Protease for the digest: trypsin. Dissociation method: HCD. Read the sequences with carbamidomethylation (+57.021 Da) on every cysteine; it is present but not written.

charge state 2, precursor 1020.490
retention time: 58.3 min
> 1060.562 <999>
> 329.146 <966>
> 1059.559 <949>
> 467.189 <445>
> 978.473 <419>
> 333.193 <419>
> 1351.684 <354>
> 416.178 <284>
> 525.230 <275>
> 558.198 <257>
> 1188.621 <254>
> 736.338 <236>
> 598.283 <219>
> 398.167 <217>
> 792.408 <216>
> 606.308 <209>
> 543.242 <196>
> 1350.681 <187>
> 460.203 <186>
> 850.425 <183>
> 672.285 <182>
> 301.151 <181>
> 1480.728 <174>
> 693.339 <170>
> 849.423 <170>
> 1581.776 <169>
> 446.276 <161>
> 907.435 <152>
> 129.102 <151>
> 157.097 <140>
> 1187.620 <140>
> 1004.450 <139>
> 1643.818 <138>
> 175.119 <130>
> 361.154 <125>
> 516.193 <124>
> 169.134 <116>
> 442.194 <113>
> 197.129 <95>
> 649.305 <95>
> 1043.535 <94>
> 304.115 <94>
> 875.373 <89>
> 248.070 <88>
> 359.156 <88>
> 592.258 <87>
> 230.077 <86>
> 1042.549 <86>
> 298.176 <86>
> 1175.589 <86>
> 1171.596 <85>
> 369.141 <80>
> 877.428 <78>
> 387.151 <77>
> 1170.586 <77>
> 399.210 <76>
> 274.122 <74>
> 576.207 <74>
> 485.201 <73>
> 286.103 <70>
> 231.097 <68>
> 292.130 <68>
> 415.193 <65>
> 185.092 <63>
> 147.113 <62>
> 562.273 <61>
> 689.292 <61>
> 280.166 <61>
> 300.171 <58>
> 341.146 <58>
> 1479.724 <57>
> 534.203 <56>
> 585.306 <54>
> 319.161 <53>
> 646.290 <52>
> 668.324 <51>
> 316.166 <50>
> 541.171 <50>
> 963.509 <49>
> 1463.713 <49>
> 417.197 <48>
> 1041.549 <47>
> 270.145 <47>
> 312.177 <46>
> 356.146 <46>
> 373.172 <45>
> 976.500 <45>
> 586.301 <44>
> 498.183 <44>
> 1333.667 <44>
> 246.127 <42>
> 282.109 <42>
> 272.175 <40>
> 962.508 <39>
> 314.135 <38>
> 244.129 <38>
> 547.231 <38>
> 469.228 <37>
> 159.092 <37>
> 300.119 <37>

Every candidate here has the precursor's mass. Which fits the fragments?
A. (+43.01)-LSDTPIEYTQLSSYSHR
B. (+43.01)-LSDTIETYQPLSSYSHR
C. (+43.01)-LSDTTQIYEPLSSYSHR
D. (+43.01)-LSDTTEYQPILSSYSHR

The answer is D, (+43.01)-LSDTTEYQPILSSYSHR. Compare the matched b and y ions: 11 for A, 11 for B, 13 for C and 16 for D.

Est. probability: 99%
Matched peaks: 129.102 -> a1, 157.097 -> b1, 175.119 -> y1, 244.129 -> b2, 286.103 -> internal SDT-H2O, 304.115 -> internal SDT, 312.177 -> y2, 341.146 -> b3-H2O, 359.156 -> b3, 399.210 -> y3, 442.194 -> b4-H2O, 460.203 -> b4, 543.242 -> b5-H2O, 562.273 -> y4, 585.306 -> y10-H2O^2, 649.305 -> y5, 672.285 -> b6-H2O, 736.338 -> y6, 849.423 -> y7, 850.425 -> y7 isotope, 962.508 -> y8, 1041.549 -> y9-H2O, 1059.559 -> y9, 1060.562 -> y9 isotope, 1170.586 -> y10-NH3, 1171.596 -> y10-NH3 isotope, 1187.620 -> y10, 1350.681 -> y11, 1479.724 -> y12